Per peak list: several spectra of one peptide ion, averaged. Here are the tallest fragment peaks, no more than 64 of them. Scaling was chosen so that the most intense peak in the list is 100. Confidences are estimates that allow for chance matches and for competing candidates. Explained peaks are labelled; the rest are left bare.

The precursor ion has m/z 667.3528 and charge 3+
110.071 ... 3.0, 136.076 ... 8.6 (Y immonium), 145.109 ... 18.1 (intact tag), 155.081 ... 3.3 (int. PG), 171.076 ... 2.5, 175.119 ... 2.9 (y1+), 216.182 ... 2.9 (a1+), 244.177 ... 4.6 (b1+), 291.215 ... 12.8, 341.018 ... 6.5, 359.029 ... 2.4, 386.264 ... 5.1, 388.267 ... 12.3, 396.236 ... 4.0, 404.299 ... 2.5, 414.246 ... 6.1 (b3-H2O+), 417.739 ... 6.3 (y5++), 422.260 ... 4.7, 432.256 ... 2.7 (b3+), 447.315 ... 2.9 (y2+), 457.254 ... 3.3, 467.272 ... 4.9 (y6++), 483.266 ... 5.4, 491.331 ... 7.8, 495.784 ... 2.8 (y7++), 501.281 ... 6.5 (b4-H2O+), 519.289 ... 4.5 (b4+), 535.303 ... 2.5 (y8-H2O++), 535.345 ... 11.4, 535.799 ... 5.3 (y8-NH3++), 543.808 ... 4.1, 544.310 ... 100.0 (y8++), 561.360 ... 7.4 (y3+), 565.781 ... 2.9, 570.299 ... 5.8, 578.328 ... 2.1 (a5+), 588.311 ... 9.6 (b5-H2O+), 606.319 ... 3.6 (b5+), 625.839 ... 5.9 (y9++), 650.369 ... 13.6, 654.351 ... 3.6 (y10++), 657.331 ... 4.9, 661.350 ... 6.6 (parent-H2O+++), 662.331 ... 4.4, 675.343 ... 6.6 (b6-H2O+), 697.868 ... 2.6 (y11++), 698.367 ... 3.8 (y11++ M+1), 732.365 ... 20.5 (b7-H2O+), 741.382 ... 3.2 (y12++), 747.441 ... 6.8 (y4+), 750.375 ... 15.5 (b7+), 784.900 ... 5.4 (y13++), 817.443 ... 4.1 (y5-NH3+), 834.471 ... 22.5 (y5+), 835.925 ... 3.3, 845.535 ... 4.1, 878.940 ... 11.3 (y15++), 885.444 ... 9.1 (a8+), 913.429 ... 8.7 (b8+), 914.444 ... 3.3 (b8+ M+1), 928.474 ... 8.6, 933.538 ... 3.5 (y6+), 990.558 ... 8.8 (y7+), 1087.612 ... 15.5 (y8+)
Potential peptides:
  (itraq4)-VSTSSSGYPGVSWNK(itraq4)R	very strong, 99%
Mods: an iTRAQ 4-plex tag on the N-terminus and an iTRAQ 4-plex tag on K15
Chemical formula: C82[13C]6H138N24[15N]2O27
Intensity explained: 74%
Backbone bonds with an ion: 14 of 15
Residues the ladder does not order: S2-T3

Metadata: Species of origin: Plasmodium falciparum. MS/MS fragmentation: HCD.